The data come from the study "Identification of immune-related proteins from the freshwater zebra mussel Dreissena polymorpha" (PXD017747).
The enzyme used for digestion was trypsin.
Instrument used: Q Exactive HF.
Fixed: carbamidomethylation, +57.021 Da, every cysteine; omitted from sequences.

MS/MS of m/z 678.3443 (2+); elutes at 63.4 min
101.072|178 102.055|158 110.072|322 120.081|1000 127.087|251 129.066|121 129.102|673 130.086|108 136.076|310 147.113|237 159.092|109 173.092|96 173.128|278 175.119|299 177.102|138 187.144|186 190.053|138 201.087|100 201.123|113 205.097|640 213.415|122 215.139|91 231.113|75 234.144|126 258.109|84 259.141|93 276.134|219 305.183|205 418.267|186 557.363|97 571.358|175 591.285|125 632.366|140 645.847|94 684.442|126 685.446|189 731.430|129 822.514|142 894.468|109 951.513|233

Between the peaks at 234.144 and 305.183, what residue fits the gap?
Gap of 71.039 observed, consistent with residue mass 71.037 for alanine (A).

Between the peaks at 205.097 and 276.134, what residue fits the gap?
The two peaks differ by 71.037; this matches alanine (A), residue mass 71.037.

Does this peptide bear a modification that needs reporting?
No, none to report.

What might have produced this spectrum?
FGAEGYVDVIASK
ID confidence: confident
Other contenders: none close

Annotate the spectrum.
internal-GA-CO: 101.072
E immonium: 102.055
F immonium: 120.081
internal-GA: 129.066
y1-H2O: 129.102
y1-NH3: 130.086
Y immonium: 136.076
y1: 147.113
internal-AE-CO: 173.092
a2: 177.102
internal-AE: 201.087
b2: 205.097
y2: 234.144
internal-GAE: 258.109
b3: 276.134
y3: 305.183
y4: 418.267
y6: 632.366
y7: 731.430
y9: 951.513

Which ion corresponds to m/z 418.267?
m/z 418.267 is y4: the last 4 residues (IASK), charge 1+.